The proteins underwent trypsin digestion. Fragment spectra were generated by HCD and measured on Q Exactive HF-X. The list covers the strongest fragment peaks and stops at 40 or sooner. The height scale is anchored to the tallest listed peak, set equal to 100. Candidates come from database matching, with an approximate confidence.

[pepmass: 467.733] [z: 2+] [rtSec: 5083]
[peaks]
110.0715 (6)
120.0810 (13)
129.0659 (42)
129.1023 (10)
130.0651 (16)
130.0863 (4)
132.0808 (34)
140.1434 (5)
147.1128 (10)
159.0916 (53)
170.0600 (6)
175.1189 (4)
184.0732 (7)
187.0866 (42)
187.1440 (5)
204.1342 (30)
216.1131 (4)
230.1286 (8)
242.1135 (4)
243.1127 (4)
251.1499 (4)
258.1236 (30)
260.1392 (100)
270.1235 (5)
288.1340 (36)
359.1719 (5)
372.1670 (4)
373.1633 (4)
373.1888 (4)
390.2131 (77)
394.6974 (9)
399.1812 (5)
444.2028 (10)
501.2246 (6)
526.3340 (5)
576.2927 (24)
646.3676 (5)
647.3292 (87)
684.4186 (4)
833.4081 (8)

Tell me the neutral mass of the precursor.
A neutral mass of 933.451 Da follows from (m/z − 1.00728) × 2.

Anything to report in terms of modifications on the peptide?
Modifications to report: none.

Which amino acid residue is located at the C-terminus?
K (lysine).

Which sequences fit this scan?
TWAWWGK, 99%

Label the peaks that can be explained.
| m/z | ion |
|---|---|
| 147.1128 | y1 |
| 204.1342 | y2 |
| 390.2131 | y3 |
| 576.2927 | y4 |
| 647.3292 | y5 |
| 833.4081 | y6 |
| 288.1340 | b2 |
| 359.1719 | b3 |
| 129.1023 | y1-H2O |
| 130.0863 | y1-NH3 |
| 373.1888 | y3-NH3 |
| 270.1235 | b2-H2O |
| 260.1392 | a2 |
| 230.1286 | int WA-CO |
| 258.1236 | int WA |
| 373.1633 | int WW |
| 444.2028 | int WAW |
| 501.2246 | int AWWG |
| 159.0916 | immonium W |